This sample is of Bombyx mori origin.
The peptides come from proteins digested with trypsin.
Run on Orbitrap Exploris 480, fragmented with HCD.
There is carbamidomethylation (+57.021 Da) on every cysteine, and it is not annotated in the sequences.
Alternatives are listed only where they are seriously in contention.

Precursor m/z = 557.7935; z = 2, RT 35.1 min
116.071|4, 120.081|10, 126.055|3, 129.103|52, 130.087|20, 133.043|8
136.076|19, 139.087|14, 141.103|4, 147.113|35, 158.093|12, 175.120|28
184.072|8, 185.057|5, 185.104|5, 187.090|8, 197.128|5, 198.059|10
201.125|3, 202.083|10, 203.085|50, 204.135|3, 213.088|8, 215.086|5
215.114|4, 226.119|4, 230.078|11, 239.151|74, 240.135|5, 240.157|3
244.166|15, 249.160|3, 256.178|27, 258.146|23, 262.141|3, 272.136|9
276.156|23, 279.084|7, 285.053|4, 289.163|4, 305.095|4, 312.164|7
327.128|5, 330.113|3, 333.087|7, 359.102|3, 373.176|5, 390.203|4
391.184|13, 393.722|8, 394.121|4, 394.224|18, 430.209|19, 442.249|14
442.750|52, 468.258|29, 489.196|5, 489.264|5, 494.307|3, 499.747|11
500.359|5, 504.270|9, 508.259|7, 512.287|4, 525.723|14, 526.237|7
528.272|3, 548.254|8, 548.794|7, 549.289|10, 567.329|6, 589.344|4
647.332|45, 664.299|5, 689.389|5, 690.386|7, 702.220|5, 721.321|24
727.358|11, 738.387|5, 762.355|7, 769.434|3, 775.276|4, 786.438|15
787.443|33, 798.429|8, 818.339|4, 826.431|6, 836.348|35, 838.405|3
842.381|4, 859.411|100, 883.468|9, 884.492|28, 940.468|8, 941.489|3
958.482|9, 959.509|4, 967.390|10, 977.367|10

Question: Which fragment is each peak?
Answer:
y8 859.411
b2-NH3 239.151
y6 647.332
b4 468.258
y1 175.120
b2 256.178
y8^2 430.209
y1-NH3 158.093
b6 727.358
y9-NH3^2 499.747
y3-NH3 272.136
b9 940.468
Imm-C(cam) 133.043
a7 798.429
y7 762.355
y9^2 508.259
parent-H2O^2 548.794
b7 826.431
b5 567.329
y2-NH3 215.114
y3 289.163
y8-NH3 842.381

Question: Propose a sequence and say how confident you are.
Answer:
1. VRPDVCVGGR 0.99
Likely also present: M(ox)MDGCLDEK (2+), giving y1 147.113, y2 276.156, b2 279.084, y3 391.184, y4 504.270, y5 664.299, y6 721.321, y7 836.348, y8 967.390